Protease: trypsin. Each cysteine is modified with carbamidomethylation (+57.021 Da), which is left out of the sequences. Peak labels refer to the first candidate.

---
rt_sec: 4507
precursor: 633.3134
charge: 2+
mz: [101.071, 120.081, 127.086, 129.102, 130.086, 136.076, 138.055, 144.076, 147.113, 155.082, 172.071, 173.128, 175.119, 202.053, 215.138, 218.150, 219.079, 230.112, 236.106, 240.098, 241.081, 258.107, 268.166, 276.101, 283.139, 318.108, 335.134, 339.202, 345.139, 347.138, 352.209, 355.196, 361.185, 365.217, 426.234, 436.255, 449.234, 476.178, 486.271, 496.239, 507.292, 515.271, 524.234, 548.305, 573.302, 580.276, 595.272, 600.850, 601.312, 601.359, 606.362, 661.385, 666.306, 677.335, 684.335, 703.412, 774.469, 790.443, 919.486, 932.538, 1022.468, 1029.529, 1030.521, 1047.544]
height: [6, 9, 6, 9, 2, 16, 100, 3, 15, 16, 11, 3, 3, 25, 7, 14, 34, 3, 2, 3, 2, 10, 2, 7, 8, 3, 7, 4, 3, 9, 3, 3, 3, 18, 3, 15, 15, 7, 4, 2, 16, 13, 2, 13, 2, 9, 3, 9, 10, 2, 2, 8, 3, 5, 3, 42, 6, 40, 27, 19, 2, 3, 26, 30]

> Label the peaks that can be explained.
147.113,y1 +K
218.150,y2 +A
365.217,y3 +F
436.255,y4 +A
507.292,y5 +A
606.362,y6 +V
703.412,y7 +P
352.209,y7++
790.443,y8 +S
919.486,y9 +E
1047.544,y10 +Q
219.079,b2 +AM[Oxidation]
347.138,b3 +Q
476.178,b4 +E
129.102,y1-H2O
130.086,y1-NH3
1029.529,y10-H2O
1030.521,y10-NH3
515.271,y10-H2O++
155.082,b2-CH4SO
283.139,b3-CH4SO
601.312,parent-CH4SO++
230.112,internal QE-CO
240.098,internal QE-H2O
258.107,internal QE
268.166,internal PVA
276.101,internal M[Oxidation]Q
339.202,internal PVAA
345.139,internal QES
355.196,internal SPVA
361.185,internal AAFA
486.271,internal PVAAF
101.071,imm. Q
120.081,imm. F

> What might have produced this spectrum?
AM[Oxidation]QESPVAAFAK [very high]

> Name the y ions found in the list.
y1, y2, y3, y4, y5, y6, y7, y8, y9 and y10.